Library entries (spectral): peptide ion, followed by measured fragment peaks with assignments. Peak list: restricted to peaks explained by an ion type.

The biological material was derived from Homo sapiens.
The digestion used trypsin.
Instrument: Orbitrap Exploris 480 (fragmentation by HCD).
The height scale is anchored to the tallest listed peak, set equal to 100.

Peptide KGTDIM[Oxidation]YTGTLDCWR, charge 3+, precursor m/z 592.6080
136.076;100 "imm. Y"
158.093;9 "y1-NH3"
159.092;79 "imm. W"
175.119;38 "y1"
186.124;8 "b2"
256.092;21 "GTD-H2O internal"
274.104;12 "GTD internal"
331.661;19 "b6 2+"
344.172;8 "y2-NH3"
361.198;8 "y2"
376.155;8 "DIM[Oxidation] internal"
402.197;15 "b4"
416.691;7 "y7-H2O 2+"
463.718;6 "b8 2+"
464.207;44 "y3"
487.284;7 "a5"
515.282;53 "b5"
579.231;68 "y4"
598.317;19 "b6-CH4SO"
662.317;40 "b6"
692.318;40 "y5"
761.384;8 "b7-CH4SO"
793.368;20 "y6"
797.389;6 "a7"
825.384;14 "b7"
832.377;24 "y7-H2O"
850.387;74 "y7"
933.422;18 "y8-H2O"
951.435;23 "y8"
1096.490;7 "y9-H2O"
1114.496;10 "y9"
Conf.: firm, 99%

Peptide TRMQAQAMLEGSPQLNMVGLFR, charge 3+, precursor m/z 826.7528
120.081;66 "imm. F"
175.119;31 "y1"
394.197;25 "b7 2+"
492.294;30 "y4"
587.824;40 "y10 2+"
591.365;22 "y5"
716.352;24 "b6"
722.408;16 "y6"
836.447;48 "y7"
890.438;16 "a8"
918.429;57 "b8"
949.530;52 "y8"
1031.516;28 "b9"
1077.584;22 "y9"
1157.622;16 "y10-NH3"
1160.558;29 "b10"
1174.639;100 "y10"
1217.579;15 "b11"
1276.618;28 "a12"
1304.611;49 "b12"
1318.691;26 "y12"
1447.745;16 "y13"
Conf.: firm, 99%

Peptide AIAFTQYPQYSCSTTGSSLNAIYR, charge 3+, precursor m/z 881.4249
120.081;48 "imm. F"
136.076;66 "imm. Y"
157.133;49 "a2"
159.077;9 "TG internal"
175.119;47 "y1"
183.113;8 "SL-H2O internal"
185.128;39 "b2"
191.118;9 "AF-CO internal"
201.124;15 "SL internal"
219.112;19 "AF internal"
226.118;44 "PQ internal"
228.134;8 "LN internal"
230.114;14 "TQ internal"
256.165;43 "b3"
320.162;8 "AFT internal"
332.198;13 "IAF internal"
338.182;18 "y2"
375.238;11 "a4"
377.182;9 "FTQ internal"
389.182;20 "QYP internal"
403.232;11 "b4"
451.266;9 "y3"
504.279;7 "b5"
522.303;14 "y4"
619.308;7 "y5-NH3"
632.345;9 "b6"
636.349;35 "y5"
749.429;29 "y6"
777.392;10 "b7-H2O"
795.404;23 "b7"
836.464;35 "y7"
923.497;38 "y8"
963.483;8 "y9-NH3"
980.516;100 "y9"
1002.505;12 "b9-H2O"
1020.522;16 "b9"
1081.561;62 "y10"
1182.593;21 "y11"
1269.632;23 "y12"
1372.661;19 "y13"
1459.694;15 "y14"
1622.755;13 "y15"
1847.860;8 "y17"
Conf.: firm, 99%